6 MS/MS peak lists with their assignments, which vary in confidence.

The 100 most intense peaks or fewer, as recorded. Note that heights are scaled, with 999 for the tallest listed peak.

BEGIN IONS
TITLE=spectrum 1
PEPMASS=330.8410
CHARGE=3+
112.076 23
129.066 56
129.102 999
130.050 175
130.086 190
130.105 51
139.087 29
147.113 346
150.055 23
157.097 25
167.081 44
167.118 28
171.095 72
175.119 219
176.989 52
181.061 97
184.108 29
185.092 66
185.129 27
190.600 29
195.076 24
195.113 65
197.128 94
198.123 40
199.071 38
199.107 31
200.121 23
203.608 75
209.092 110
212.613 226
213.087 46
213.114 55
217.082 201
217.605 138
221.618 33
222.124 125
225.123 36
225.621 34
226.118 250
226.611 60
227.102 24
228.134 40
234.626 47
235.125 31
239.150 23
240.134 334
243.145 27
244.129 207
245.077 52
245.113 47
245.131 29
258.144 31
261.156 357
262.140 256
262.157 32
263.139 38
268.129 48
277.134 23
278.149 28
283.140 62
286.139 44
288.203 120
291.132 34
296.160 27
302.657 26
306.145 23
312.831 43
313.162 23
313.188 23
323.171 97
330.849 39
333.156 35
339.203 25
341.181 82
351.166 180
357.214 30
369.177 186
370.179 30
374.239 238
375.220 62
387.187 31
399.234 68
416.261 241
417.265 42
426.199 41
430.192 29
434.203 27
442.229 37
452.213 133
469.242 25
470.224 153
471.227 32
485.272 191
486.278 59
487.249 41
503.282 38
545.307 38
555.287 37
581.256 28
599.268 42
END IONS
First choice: Q(+0.98)KETELNK (firm)
Molecular formula: C41H71N11O17
Backbone bonds with an ion: 6 of 7
Protein match: DNA repair protein RAD50 (RAD50, Q92878)
Protein's organism: Homo sapiens
Precursor neutral mass: 989.501 Da
Order not shown by the fragments: Q1-K2
Fragment assignments:
ion	m/z
y1-H2O	129.102
y1-NH3	130.086
y1-H2O isotope	130.105
y1	147.113
b3-H2O 2+	185.092
b2-H2O	240.134
y2-H2O	243.145
y2-NH3	244.129
y6 3+	245.131
b2	258.144
y2	261.156
y2 isotope	262.157
y3-NH3	357.214
b3-H2O	369.177
b3-H2O isotope	370.179
y3	374.239
b3	387.187
b4-H2O	470.224
b4-H2O isotope	471.227
y4-H2O	485.272
y4-H2O isotope	486.278
y4	503.282
b5-H2O	599.268

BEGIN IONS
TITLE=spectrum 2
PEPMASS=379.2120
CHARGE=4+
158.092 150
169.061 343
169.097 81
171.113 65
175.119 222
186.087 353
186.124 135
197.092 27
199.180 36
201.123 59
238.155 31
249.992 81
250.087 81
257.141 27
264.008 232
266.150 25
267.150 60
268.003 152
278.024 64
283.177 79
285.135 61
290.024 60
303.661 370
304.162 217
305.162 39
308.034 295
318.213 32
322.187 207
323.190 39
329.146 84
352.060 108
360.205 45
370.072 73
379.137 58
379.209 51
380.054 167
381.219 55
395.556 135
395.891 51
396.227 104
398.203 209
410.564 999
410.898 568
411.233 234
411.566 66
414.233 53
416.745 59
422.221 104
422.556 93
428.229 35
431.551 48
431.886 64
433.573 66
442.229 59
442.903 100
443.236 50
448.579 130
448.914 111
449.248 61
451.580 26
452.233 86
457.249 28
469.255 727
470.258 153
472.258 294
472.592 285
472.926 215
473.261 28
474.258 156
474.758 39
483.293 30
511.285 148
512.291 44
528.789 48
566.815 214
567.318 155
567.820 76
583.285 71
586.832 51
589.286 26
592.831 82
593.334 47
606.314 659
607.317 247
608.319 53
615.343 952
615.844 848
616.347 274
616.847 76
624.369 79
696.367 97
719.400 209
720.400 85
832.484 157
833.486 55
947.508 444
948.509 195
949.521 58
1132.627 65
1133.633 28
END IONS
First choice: VANPK(+57.02)DIIHFFR (good)
Molecular formula: C71H108N20O17
Backbone bonds with an ion: 11 of 11
Protein match: Double-strand break repair protein MRE11 (MRE11, P49959)
Protein's organism: Homo sapiens
Precursor neutral mass: 1512.819 Da
Order not shown by the fragments: none
Fragment assignments:
ion	m/z
y1-NH3	158.092
b2	171.113
y1	175.119
int. AN	186.087
int. HF-CO	257.141
int. PK(+57.02)	283.177
int. HF	285.135
y4 2+	303.661
y4 2+ isotope	304.162
y2-NH3	305.162
y2	322.187
y2 isotope	323.190
y5 2+	360.205
precursor 4+	379.209
int. PK(+57.02)D	398.203
y9 3+	410.564
y9 3+ isotope	410.898
y9 3+ 2nd isotope	411.233
y9 3+ 3rd isotope	411.566
int. K(+57.02)DI	414.233
y6 2+	416.745
y10 3+	448.579
y10 3+ isotope	448.914
y10 3+ 2nd isotope	449.248
y3-NH3	452.233
y3	469.255
y3 isotope	470.258
y11 3+	472.258
y11 3+ isotope	472.592
y11 3+ 2nd isotope	472.926
y11 3+ 3rd isotope	473.261
y7 2+	474.258
y7 2+ isotope	474.758
int. PK(+57.02)DI	511.285
int. PK(+57.02)DI isotope	512.291
y8 2+	566.815
y8 2+ isotope	567.318
y8 2+ 2nd isotope	567.820
y4-NH3	589.286
y4	606.314
y4 isotope	607.317
y4 2nd isotope	608.319
y9 2+	615.343
y9 2+ isotope	615.844
y9 2+ 2nd isotope	616.347
y9 2+ 3rd isotope	616.847
int. PK(+57.02)DII	624.369
y5	719.400
y5 isotope	720.400
y6	832.484
y6 isotope	833.486
y7	947.508
y7 isotope	948.509
y8	1132.627
y8 isotope	1133.633

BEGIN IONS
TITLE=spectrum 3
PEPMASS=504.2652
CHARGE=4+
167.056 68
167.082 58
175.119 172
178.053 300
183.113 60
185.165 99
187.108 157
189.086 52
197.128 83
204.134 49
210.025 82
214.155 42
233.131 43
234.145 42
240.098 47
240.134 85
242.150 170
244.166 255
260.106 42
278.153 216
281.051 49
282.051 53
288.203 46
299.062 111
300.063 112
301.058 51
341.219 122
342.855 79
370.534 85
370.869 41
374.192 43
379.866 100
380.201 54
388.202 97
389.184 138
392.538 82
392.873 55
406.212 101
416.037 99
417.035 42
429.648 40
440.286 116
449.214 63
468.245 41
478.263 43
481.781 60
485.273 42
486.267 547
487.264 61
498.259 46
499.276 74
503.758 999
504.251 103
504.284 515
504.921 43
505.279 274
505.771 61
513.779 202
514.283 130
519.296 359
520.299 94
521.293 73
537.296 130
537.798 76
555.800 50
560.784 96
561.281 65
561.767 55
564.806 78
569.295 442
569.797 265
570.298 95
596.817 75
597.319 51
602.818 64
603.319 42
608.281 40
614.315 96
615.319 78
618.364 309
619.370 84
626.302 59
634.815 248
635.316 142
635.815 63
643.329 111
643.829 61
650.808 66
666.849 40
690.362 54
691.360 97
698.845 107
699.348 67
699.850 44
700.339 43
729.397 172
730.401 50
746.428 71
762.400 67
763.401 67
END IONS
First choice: KQHLK(+57.02)EMGQMQVLQMK (speculative); else KQHLKEM(+57.02)GQMQVLQMK (speculative); else KQH(+57.02)LKEMGQMQVLQMK (speculative)
The fragments leave the site open.
Precursor neutral mass: 2013.032 Da
Fragment assignments for the first candidate:
ion	m/z
b2-NH3	240.134
y2	278.153
int. QVL	341.219
b9 3+	379.866
b9 3+ isotope	380.201
y3-H2O	388.202
y3-NH3	389.184
y3	406.212
b7-NH3 2+	468.245
y4	519.296
y4 isotope	520.299
b9-NH3 2+	560.784
b9-NH3 2+ isotope	561.281
b9 2+	569.295
b9 2+ isotope	569.797
b9 2+ 2nd isotope	570.298
y5	618.364
y5 isotope	619.370
b10-NH3 2+	626.302
b10 2+	634.815
b10 2+ isotope	635.316
b10 2+ 2nd isotope	635.815
b11 2+	698.845
b11 2+ isotope	699.348
b11 2+ 2nd isotope	699.850
y6-NH3	729.397
y6-NH3 isotope	730.401
y6	746.428

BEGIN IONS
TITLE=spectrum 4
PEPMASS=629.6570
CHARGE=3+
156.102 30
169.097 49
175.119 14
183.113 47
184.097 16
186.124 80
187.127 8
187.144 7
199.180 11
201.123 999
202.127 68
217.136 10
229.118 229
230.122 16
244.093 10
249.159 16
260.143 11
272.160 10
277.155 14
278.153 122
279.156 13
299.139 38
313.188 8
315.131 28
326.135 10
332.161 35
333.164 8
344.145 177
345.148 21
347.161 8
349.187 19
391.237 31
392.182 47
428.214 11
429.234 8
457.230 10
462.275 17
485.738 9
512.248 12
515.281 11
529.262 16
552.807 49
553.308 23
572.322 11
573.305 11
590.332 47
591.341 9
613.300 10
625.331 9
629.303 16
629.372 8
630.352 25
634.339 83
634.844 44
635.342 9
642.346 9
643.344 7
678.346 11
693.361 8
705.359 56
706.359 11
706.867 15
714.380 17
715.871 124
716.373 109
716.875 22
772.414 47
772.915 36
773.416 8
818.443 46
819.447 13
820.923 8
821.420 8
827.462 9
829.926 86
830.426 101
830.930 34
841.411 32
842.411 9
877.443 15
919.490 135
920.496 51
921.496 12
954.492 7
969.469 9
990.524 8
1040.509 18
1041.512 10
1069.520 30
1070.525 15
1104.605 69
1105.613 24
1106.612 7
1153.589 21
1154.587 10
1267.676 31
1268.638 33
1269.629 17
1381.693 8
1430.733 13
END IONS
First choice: DLDIYYK(+57.02)TLDQAIMK (good)
Molecular formula: C85H135N19O27S
Backbone bonds with an ion: 12 of 14
Protein match: DNA repair protein RAD50 (RAD50, Q92878)
Protein's organism: Homo sapiens
Precursor neutral mass: 1885.949 Da
Order not shown by the fragments: D1-L2, M14-K15
Fragment assignments:
ion	m/z
a2	201.123
a2 isotope	202.127
b2	229.118
b2 isotope	230.122
int. DQ	244.093
int. IY-CO	249.159
y2-H2O	260.143
int. IY	277.155
y2	278.153
y2 isotope	279.156
int. QAI	313.188
int. DQA	315.131
b3-H2O	326.135
b3	344.145
b3 isotope	345.148
int. YK(+57.02)	349.187
y3	391.237
int. DIY	392.182
int. LDQA	428.214
a4	429.234
b4	457.230
y4	462.275
int. YYK(+57.02)	512.248
y12 3+	515.281
y9 2+	552.807
y9 2+ isotope	553.308
y5-NH3	573.305
y5	590.332
y5 isotope	591.341
int. YYK(+57.02)T	613.300
y10-H2O 2+	625.331
y10 2+	634.339
y10 2+ isotope	634.844
y10 2+ 2nd isotope	635.342
y6	705.359
y6 isotope	706.359
y11-H2O 2+	706.867
y11 2+	715.871
y11 2+ isotope	716.373
y11 2+ 2nd isotope	716.875
y12 2+	772.414
y12 2+ isotope	772.915
y12 2+ 2nd isotope	773.416
y7	818.443
y7 isotope	819.447
y13-H2O 2+	820.923
y13-H2O 2+ isotope	821.420
y13 2+	829.926
y13 2+ isotope	830.426
y13 2+ 2nd isotope	830.930
y8	919.490
y8 isotope	920.496
y8 2nd isotope	921.496
b8	1069.520
b8 isotope	1070.525
y9	1104.605
y9 isotope	1105.613
y9 2nd isotope	1106.612
y10	1267.676
y11	1430.733

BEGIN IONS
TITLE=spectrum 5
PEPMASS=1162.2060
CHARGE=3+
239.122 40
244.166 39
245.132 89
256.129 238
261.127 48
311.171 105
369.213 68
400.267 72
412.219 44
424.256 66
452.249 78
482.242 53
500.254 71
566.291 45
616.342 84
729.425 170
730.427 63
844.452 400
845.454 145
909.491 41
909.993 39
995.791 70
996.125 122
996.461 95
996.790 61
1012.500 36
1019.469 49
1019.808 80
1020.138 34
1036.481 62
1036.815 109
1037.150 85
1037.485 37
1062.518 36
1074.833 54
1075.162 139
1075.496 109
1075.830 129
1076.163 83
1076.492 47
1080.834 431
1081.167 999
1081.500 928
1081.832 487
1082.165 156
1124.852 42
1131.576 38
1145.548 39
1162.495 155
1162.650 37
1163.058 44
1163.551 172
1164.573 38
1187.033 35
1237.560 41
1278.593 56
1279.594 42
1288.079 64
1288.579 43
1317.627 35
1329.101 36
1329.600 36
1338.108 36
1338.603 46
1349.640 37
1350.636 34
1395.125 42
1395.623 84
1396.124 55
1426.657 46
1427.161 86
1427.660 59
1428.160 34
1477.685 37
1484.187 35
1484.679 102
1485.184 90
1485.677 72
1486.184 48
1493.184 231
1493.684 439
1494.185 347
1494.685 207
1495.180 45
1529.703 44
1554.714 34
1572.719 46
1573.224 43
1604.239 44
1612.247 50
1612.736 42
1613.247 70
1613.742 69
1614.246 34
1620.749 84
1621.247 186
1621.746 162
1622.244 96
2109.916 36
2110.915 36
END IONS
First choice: LMPSAPVNTTTYVADTESEQADTW(+31.99)DLSERPK (good)
Molecular formula: C148H230N38O57S
Backbone bonds with an ion: 14 of 30
Protein match: Nibrin (NBN, O60934)
Protein's organism: Homo sapiens
Precursor neutral mass: 3483.596 Da
Order not shown by the fragments: L1-M2, P3-A5, P6-V7, T9-V13, A14-E19, D22-T23, S27-E28, P30-K31
Fragment assignments:
ion	m/z
y2	244.166
b2	245.132
int. PSA	256.129
int. PVN	311.171
y3	400.267
int. PVNT	412.219
int. PSAPV	452.249
b5-H2O	482.242
b5	500.254
int. PSAPVN	566.291
y5	616.342
y6	729.425
y6 isotope	730.427
y7	844.452
y7 isotope	845.454
y8	1062.518
y29 3+	1080.834
y29 3+ isotope	1081.167
y29 3+ 2nd isotope	1081.500
y29 3+ 3rd isotope	1081.832
y9-H2O	1145.548
y10	1278.593
y10 isotope	1279.594
y23-H2O 2+	1329.101
y23-H2O 2+ isotope	1329.600
y23 2+	1338.108
y23 2+ isotope	1338.603
y11	1349.640
y11 isotope	1350.636
y24 2+	1395.125
y24 2+ isotope	1395.623
y24 2+ 2nd isotope	1396.124
y12	1477.685
y26-H2O 2+	1484.187
y26-NH3 2+	1484.679
y26-NH3 2+ isotope	1485.184
y26-NH3 2+ 2nd isotope	1485.677
y26-NH3 2+ 3rd isotope	1486.184
y26 2+	1493.184
y26 2+ isotope	1493.684
y26 2+ 2nd isotope	1494.185
y26 2+ 3rd isotope	1494.685
y29 2+	1620.749
y29 2+ isotope	1621.247
y29 2+ 2nd isotope	1621.746
y29 2+ 3rd isotope	1622.244
y18	2109.916
y18 isotope	2110.915

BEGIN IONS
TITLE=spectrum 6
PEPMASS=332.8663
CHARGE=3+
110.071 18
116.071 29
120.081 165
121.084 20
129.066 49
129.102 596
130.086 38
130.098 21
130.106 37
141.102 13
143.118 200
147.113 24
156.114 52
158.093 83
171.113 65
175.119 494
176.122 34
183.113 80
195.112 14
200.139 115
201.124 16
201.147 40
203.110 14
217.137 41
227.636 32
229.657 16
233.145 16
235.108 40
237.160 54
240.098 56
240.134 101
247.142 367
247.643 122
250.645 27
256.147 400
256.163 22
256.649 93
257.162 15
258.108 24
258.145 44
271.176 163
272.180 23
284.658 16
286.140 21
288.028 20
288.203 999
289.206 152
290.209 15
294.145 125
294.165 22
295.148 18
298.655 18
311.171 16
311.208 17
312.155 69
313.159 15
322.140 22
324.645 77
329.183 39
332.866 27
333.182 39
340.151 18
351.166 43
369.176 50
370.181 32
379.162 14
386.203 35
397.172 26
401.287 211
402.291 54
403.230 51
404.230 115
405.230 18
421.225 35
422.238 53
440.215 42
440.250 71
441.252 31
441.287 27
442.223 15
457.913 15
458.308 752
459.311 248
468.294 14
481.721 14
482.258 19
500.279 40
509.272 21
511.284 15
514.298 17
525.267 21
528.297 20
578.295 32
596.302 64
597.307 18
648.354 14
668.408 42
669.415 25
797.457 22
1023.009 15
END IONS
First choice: AKEE(-18.01)VGLLR (good)
Molecular formula: C44H77N13O13
Backbone bonds with an ion: 7 of 8
Protein match: Serine-protein kinase ATM (ATM, Q13315)
Protein's organism: Homo sapiens
Precursor neutral mass: 995.577 Da
Order not shown by the fragments: A1-K2
Fragment assignments:
ion	m/z
int. GL-CO	143.118
y1-NH3	158.093
int. GL	171.113
y1	175.119
y1 isotope	176.122
b2-NH3	183.113
b2	200.139
y3 2+	201.147
y4 2+	229.657
int. KE-H2O	240.134
int. KE	258.145
y2-NH3	271.176
y2-NH3 isotope	272.180
y2	288.203
y2 isotope	289.206
y2 2nd isotope	290.209
b6 2+	298.655
b3-H2O	311.171
b3-NH3	312.155
b3-NH3 isotope	313.159
int. EE(-18.01)V-H2O	322.140
b3	329.183
precursor 3+	332.866
int. EE(-18.01)V	340.151
int. KEE(-18.01)-H2O	351.166
int. KEE(-18.01)	369.176
int. EE(-18.01)VG	397.172
y3	401.287
y3 isotope	402.291
b8-NH3 2+	403.230
b4	440.215
y4	458.308
y4 isotope	459.311
b6-H2O	578.295
b6	596.302
b6 isotope	597.307
y6	668.408
y6 isotope	669.415
y7	797.457

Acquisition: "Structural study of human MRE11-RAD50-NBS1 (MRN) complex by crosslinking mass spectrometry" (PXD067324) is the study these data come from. Organism of origin: Homo sapiens. Crosslinking mass spectrometry of purified recombinant human MRE11-RAD50-NBS1 (MRN) complex bound to DNA in the presence of ATM, to support cryo-EM structural models of DNA end sensing. One crosslinked gel sample was injected twice with two stepped collision energy settings. Protein cleavage by trypsin. Mass spectrometer: Orbitrap Exploris 480. Peaks come from MaxQuant's processed lists, in which most multiply charged fragments are given as 1+.